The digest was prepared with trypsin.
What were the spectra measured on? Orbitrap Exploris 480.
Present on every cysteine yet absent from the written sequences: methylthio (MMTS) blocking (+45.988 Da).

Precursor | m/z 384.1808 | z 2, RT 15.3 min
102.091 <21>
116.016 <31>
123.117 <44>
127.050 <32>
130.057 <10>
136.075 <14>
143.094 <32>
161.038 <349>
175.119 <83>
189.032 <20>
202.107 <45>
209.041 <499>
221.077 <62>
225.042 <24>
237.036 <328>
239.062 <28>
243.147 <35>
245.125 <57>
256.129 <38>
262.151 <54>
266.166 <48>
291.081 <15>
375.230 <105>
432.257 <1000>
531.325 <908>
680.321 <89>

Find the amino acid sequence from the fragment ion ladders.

A neutral mass of 766.347 Da follows from the precursor at m/z 384.1808 with charge 2+.

y series, read from the C-terminus, starting from water plus a proton (19.018):
y1 175.119: +156.101 = R
y2 262.151: +87.032 = S
y4 432.257: +170.106 = tentatively A + V, or G + L/I, order unknown
y5 531.325: +99.068 = V
y6 680.321: +148.996 = C(+45.99)
Spacing between the final y ion and MH+: 87.03 = S

These steps get as far as SCV[gap 170.106]SR, leaving the gaps open.

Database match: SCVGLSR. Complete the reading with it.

- GL: calculated 170.106, observed 170.106
Peptide mass: 766.347 Da (calculated).

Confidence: confident
Identified fragments: y4 = 432.26, y5 = 531.33, a2 = 209.04, b2 = 237.04, y6 = 680.32, y1 = 175.12, y2-NH3 = 245.13, y2 = 262.15, y5^2 = 266.17